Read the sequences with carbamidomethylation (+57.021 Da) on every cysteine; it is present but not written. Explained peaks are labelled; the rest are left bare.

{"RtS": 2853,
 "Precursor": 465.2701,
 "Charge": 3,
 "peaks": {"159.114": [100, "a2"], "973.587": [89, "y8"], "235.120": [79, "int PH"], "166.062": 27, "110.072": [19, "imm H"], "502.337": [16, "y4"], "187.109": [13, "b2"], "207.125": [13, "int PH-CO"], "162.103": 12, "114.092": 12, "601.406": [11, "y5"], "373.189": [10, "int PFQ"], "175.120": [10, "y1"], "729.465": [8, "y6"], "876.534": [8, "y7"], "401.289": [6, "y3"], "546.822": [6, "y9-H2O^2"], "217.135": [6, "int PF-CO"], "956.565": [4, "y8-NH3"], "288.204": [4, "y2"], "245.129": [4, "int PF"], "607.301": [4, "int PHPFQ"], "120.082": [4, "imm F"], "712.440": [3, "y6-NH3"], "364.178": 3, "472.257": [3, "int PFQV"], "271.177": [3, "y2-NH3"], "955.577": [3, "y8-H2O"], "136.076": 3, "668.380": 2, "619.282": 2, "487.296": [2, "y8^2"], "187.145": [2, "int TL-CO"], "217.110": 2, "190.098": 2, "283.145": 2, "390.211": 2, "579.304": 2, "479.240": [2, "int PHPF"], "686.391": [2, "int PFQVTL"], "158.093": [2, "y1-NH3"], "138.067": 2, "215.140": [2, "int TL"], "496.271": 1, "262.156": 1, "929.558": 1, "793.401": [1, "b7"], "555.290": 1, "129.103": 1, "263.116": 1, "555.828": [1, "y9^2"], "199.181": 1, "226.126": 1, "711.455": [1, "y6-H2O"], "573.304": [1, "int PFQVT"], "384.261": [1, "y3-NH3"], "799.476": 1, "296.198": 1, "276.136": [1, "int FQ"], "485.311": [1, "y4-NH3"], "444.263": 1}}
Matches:
1) SVPHPFQVTLLR (confidence 99%)
Bond coverage: 10 of 11
Protein match: Rho guanine nucleotide exchange factor 16 (ARHGEF16, Q5VV41)
Stretches of unproven order: S1-V2

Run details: Species sampled: Homo sapiens. Precursors were fragmented using HCD.